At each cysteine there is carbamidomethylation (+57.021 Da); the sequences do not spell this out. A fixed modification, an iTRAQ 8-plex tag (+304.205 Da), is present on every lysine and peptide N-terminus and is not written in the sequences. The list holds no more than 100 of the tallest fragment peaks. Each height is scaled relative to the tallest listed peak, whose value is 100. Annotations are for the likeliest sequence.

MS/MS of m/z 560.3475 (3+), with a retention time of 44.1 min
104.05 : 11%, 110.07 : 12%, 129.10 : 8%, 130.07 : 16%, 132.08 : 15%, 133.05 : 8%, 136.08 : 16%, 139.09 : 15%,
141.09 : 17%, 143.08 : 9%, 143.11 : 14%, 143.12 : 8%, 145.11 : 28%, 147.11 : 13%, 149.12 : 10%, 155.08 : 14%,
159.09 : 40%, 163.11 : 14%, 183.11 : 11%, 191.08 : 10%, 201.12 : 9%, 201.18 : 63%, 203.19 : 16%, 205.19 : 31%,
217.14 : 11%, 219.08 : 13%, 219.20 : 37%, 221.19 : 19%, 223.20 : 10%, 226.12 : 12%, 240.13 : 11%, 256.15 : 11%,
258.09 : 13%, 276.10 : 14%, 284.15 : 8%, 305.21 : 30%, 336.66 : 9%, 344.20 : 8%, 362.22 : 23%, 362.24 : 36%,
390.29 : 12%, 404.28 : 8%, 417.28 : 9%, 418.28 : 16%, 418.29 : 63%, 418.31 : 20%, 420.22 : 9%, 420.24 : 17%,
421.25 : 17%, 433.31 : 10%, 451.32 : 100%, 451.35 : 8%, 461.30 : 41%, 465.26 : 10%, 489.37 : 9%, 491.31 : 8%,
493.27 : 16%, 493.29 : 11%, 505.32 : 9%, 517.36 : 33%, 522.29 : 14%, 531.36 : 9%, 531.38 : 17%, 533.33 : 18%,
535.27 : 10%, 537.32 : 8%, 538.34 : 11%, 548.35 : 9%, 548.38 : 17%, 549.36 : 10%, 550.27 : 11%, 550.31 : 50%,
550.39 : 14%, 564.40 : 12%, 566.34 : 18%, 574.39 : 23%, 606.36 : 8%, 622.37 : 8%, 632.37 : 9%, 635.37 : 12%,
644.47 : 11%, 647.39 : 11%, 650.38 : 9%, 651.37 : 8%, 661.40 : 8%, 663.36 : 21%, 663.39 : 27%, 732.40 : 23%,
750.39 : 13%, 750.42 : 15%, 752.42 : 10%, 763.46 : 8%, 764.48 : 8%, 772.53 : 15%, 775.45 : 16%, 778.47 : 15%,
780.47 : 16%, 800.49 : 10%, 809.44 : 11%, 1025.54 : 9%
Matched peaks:
mz,ion
451.32,y1
564.40,y2
780.47,y4
421.25,y8+++
418.29,b1
517.36,b2
800.49,b4
433.31,y1-H2O
622.37,y8-H2O++
489.37,a2
159.09,imm. W
Hits:
1) LVPWVDTIK [99%]
Modified residues: only the fixed ones
Chemical formula: C66[13C]14H131N17[15N]2O19
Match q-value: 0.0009
Protein match: Nipped-B protein (NIPBL, A0ABI7Z8Z3)
Precursor neutral mass: 1678.021 Da
Order not fixed by the main ion series: P3-W4, D6-T7

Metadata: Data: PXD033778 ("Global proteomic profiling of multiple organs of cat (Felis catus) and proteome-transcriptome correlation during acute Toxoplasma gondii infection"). The sample was obtained from Felis catus. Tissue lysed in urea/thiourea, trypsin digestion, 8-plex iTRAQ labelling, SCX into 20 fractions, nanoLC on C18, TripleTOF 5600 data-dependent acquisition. Sample conditions: time: 7 days post-infection. The digest was prepared with trypsin. Data acquired on TripleTOF 5600.